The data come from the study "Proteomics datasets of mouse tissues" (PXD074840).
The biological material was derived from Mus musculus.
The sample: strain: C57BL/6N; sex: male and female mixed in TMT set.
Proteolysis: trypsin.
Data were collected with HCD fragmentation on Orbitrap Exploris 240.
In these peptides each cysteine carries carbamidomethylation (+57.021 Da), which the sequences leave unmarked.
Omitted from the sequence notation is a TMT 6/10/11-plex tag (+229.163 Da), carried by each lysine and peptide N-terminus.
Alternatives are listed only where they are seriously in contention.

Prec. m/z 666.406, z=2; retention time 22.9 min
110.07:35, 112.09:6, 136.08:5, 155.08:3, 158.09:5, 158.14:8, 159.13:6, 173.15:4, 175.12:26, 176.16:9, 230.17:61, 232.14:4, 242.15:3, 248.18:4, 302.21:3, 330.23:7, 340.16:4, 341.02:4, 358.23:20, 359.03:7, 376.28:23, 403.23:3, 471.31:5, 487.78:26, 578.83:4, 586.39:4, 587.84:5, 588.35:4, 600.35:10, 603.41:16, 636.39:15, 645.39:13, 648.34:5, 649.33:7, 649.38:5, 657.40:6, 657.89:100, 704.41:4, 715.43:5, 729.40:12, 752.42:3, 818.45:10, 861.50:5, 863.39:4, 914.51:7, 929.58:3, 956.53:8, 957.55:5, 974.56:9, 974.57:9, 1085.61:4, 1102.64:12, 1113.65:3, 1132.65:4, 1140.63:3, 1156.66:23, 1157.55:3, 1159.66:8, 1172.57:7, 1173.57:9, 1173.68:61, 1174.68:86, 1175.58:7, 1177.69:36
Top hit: QIEEARK
Confidence in the match: 0.60
Could also be: none in contention
Identified fragments:
ion	m/z
y(1)	376.28
y(3)	603.41
y(5)	861.50
b(1)	358.23
b(2)	471.31
b(3)	600.35
b(4)	729.40
b(6)	956.53
y(3)-NH3	586.39
y(4)-NH3	715.43
y(6)-NH3	957.55
a(1)	330.23
parent-H2O^2	657.40
parent-NH3^2	657.89
imm(R-NH3)	112.09
intact tag	230.17